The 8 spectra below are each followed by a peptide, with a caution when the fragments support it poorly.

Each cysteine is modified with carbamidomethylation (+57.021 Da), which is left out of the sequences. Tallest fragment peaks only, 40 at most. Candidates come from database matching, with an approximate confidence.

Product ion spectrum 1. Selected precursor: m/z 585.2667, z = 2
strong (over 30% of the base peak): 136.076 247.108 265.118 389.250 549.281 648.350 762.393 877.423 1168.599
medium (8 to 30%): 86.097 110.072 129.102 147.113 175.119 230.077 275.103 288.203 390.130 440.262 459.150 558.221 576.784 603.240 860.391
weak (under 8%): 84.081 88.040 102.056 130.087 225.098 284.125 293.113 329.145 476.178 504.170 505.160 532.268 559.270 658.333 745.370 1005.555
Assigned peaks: y1 +R 175.119, y2 +L 288.203, y3 +T 389.250, y4 +C 549.281, y5 +V 648.350, y6 +N 762.393, y7 +D 877.423, b2 +EY 293.113, y6-NH3 745.370, y7-NH3 860.391, b2-H2O 275.103, b3-H2O 390.130, b4-H2O 504.170, b4-NH3 505.160, b5-H2O 603.240, a1 102.056, a2 265.118, DN internal 230.077, DNV internal 329.145, imm. L/I 86.097, imm. D 88.040, imm. Y 136.076
Peptide: EYDNVCTLR, 99%
Modified residues: only the fixed ones | Bonds covered: 7 of 8 | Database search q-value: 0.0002

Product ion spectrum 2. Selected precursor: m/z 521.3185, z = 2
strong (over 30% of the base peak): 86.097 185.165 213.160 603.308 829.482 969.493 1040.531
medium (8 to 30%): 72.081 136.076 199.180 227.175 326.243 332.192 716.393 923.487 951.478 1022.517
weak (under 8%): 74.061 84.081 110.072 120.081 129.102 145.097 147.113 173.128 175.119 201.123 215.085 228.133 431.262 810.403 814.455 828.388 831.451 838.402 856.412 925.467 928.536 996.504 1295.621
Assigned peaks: y1 +K 147.113, y4 +GAG 332.192, y5 +V 431.262, y7 +GD 603.308, y8 +L 716.393, y9 +L 829.482, b2 +LV 213.160, b3 +L 326.243, y1-H2O 129.102, a2 185.165, LL-CO internal 199.180, LL internal 227.175, VGA internal 228.133, imm. V 72.081, imm. K-NH3 84.081, imm. L/I 86.097
Peptide: LVLLGDVGAGK, 99%
Modified residues: none | Bonds covered: 6 of 10 | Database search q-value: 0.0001

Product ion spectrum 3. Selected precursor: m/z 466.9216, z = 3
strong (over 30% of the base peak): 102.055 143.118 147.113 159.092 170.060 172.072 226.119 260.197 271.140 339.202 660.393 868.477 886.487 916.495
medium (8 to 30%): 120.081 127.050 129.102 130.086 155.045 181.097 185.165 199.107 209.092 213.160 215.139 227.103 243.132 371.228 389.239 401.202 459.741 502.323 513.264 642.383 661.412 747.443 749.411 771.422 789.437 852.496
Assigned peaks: y1 +K 147.113, y2 +I 260.197, y3 +E 389.239, y4 +I 502.323, y6 +GT 660.393, y7 +E 789.437, y8 +P 886.487, b2 +GN 172.072, b3 +V 271.140, b5 +LE 513.264, y1-H2O 129.102, y1-NH3 130.086, y3-H2O 371.228, y6-H2O 642.383, y7-H2O 771.422, y8-H2O 868.477, b2-NH3 155.045, VL-CO internal 185.165, EP-CO internal 199.107, EP-H2O internal 209.092, VL internal 213.160, TI internal 215.139, EP internal 227.103, LE internal 243.132, EGTI internal 401.202, imm. E 102.055
Peptide: GNVLEPEGTIEIK, 99%
Modified residues: none | Bonds covered: 9 of 12 | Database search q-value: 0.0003

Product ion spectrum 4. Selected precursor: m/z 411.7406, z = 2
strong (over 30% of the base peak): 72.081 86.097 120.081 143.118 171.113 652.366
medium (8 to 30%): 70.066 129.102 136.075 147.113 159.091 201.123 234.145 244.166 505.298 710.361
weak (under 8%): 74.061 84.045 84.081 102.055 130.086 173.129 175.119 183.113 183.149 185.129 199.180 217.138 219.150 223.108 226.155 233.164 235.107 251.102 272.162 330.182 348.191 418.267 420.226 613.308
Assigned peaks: y1 +K 147.113, y2 +S 234.145, y4 +LA 418.267, y5 +S 505.298, y6 +F 652.366, b2 +AV 171.113, y1-H2O 129.102, y1-NH3 130.086, y4-NH3^2+ 201.123, a2 143.118, LA internal 185.129, FS internal 235.107, SLA internal 272.162, FSL-H2O internal 330.182, FSL internal 348.191, imm. V 72.081, imm. K-NH3 84.081, imm. L/I 86.097, imm. F 120.081
Peptide: AVFSLASK, 98%
Modified residues: none | Bonds covered: 5 of 7 | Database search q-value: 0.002

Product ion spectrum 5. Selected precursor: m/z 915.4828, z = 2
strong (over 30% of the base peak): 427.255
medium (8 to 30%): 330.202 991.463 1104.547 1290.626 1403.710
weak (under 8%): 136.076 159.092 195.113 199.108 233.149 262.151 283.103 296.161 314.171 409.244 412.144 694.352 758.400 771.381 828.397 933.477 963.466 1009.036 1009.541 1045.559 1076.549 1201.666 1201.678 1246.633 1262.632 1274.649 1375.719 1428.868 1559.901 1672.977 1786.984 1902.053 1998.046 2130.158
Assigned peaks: y2 +TL 233.149, y3 +P 330.202, y4 +P 427.255, b7 771.381, b8 +G 828.397, b9 +Y 991.463, b10 +I 1104.547, b11 +W 1290.626, b12 +I 1403.710, y4-H2O 409.244, a9 963.466, a10 1076.549, a11 1262.632, a12 1375.719, PP internal 195.113, PT internal 199.108, PPT internal 296.161, imm. Y 136.076, imm. W 159.092
Peptide: AGYLQTHGYIWIPPTL, 99%
Modified residues: none | Bonds covered: 8 of 15 | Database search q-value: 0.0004

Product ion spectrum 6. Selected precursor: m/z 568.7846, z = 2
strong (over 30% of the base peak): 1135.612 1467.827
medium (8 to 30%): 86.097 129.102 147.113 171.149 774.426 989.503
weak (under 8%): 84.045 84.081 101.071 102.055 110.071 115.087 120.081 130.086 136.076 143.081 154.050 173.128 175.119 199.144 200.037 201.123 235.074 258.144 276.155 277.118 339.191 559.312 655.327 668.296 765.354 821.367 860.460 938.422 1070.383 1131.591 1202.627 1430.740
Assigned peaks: y1 +K 147.113, y8 938.422, b2 +VV 199.144, y1-H2O 129.102, y1-NH3 130.086, a2 171.149, imm. E-H2O 84.045, imm. K-NH3 84.081, imm. E 102.055, imm. F 120.081
Peptide: VVEEFNASNK, 60%

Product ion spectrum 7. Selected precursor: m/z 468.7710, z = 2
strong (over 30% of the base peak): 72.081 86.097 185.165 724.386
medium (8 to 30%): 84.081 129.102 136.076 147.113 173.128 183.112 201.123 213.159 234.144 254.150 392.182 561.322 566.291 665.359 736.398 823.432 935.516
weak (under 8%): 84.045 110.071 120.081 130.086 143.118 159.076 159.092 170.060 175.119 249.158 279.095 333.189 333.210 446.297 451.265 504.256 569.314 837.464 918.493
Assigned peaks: y1 +K 147.113, y2 +S 234.144, y3 +V 333.210, y4 +I 446.297, y5 +D 561.322, y6 +Y 724.386, y7 +L 837.464, b2 +VL 213.159, y1-H2O 129.102, y1-NH3 130.086, a2 185.165, YD internal 279.095, LYD internal 392.182, imm. V 72.081, imm. K-NH3 84.081, imm. L/I 86.097, imm. Y 136.076
Peptide: VLYDIVSK, 90%
Modified residues: none | Bonds covered: 7 of 7 | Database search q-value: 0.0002

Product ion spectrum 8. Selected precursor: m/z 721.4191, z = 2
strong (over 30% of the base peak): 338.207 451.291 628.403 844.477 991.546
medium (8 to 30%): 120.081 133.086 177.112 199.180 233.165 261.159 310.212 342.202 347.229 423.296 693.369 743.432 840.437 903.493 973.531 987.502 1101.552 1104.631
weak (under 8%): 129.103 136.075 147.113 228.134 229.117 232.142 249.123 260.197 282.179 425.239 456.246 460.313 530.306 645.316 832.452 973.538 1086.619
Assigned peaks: y1 +K 147.113, y2 +L 260.197, y3 +S 347.229, y4 +L 460.313, y6 +PA 628.403, y7 +D 743.432, y8 +T 844.477, y9 +F 991.546, y10 +I 1104.631, b3 +(pyro)-QLI 338.207, b4 +I 451.291, y1-H2O 129.103, y9-H2O 973.538, y10-H2O 1086.619, a3 310.212, a4 423.296, IF-CO internal 233.165, FT internal 249.123, IF internal 261.159, PAL internal 282.179, imm. F 120.081
Peptide: (pyro)-QLIIFTDPALSLK, 99%
Modified residues: cyclisation to pyroglutamate on the N-terminus | Bonds covered: 9 of 12 | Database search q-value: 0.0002

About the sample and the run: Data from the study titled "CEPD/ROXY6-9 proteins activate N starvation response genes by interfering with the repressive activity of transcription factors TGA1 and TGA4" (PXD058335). The sample analysed here came from Arabidopsis thaliana. Peptides were produced with trypsin as the protease. Note that the instrument was Q Exactive HF. Fragments with a clear isotope pattern were recalculated as singly charged ions.